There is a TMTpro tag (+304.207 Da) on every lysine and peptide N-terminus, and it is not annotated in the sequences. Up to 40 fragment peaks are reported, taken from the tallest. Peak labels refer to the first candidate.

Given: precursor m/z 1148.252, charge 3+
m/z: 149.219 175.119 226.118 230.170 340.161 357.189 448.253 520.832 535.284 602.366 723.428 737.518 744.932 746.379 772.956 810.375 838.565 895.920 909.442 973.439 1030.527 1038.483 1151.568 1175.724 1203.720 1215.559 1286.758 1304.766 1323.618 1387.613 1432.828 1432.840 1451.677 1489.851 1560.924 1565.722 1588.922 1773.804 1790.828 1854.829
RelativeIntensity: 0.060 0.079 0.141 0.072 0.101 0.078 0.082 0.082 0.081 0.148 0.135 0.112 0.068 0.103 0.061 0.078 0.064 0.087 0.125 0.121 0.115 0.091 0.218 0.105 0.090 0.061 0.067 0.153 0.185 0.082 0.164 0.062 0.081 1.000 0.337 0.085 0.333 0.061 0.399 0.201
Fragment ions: 175.119 is y1+ | 448.253 is y4+ | 535.284 is y5+ | 810.375 is y7+ | 973.439 is y8+ | 1215.559 is y10+ | 1387.613 is y12+ | 1854.829 is y16+ | 737.518 is b1+ | 838.565 is b2+ | 520.832 is b4++ | 1203.720 is b5+ | 602.366 is b5++ | 1304.766 is b6+ | 1432.828 is b7+ | 1489.851 is b8+ | 1588.922 is b9+ | 746.379 is y7-CH4SO+ | 909.442 is y8-CH4SO+ | 1038.483 is y9-CH4SO+ | 1151.568 is y10-CH4SO+ | 1323.618 is y12-CH4SO+ | 1451.677 is y13-CH4SO+ | 1565.722 is y14-CH4SO+ | 1790.828 is y16-CH4SO+ | 1286.758 is b6-H2O+ | 1175.724 is a5+ | 1560.924 is a9+ | 226.118 is internal PQ | 340.161 is internal PQN
Match: KTTTYTQGVPQNQGDLEYQM[Oxidation]STTAR
Confidence in the match: 99%
Modified residues: oxidation on M20; Bonds covered: 15 of 24; From protein: Junction plakoglobin (Jup, Q02257); Position in protein: 57-81; Measured neutral mass: 3441.734 Da; Order not shown by the fragments: P10-Q13, G14-D15, L16-E17, Q19-M20, T22-A24

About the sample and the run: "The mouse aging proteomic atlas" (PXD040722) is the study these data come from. Sample from Mus musculus. Recorded for this sample: strain: C57BL/6J; genotype: wild type; mixed in run: ages 6, 15, 24 and 30 months. The peptides result from digestion with trypsin. The instrument in this experiment was Orbitrap Fusion Lumos.